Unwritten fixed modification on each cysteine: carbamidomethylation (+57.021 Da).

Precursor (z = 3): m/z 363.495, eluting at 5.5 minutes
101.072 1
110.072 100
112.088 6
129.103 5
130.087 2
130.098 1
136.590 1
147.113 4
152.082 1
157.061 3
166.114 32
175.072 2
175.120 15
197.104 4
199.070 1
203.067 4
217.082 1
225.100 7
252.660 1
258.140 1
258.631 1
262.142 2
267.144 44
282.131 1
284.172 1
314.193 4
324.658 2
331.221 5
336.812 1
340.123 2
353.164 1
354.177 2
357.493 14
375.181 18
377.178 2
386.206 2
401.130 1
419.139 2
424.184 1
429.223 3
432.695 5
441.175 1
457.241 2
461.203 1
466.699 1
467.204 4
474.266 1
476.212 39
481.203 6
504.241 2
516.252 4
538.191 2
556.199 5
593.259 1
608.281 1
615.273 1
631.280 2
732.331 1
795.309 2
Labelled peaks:
* 175.120 = y1
* 331.221 = y2
* 166.114 = y2²⁺
* 267.144 = y4²⁺
* 324.658 = y5²⁺
* 375.181 = y6²⁺
* 432.695 = y7²⁺
* 476.212 = y8²⁺
* 225.100 = b2
* 340.123 = b3
* 441.175 = b4
* 556.199 = b5
* 314.193 = y2-NH3
* 429.223 = y3-NH3
* 516.252 = y4-NH3
* 258.140 = y4-H2O²⁺
* 258.631 = y4-NH3²⁺
* 631.280 = y5-NH3
* 732.331 = y6-NH3
* 424.184 = y7-NH3²⁺
* 467.204 = y8-H2O²⁺
* 538.191 = b5-H2O
* 197.104 = a2
* 357.493 = p-H2O³⁺
* 175.072 = int. SD-CO
* 199.070 = int. DT-H2O
* 203.067 = int. SD
* 217.082 = int. DT
* 110.072 = Imm-H
* 112.088 = Imm-R-NH3
Candidates:
1) HSDTDSDRR - 99%
Modified residues: none
Elemental formula: C40H65N17O19
Share of listed intensity explained: 86%
Stretches of unproven order: S6-D7

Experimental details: The analysed material came from Homo sapiens. Recorded for this sample: material: cell line; strain: IGROV1. Digestion was done with trypsin. Fragmentation: HCD.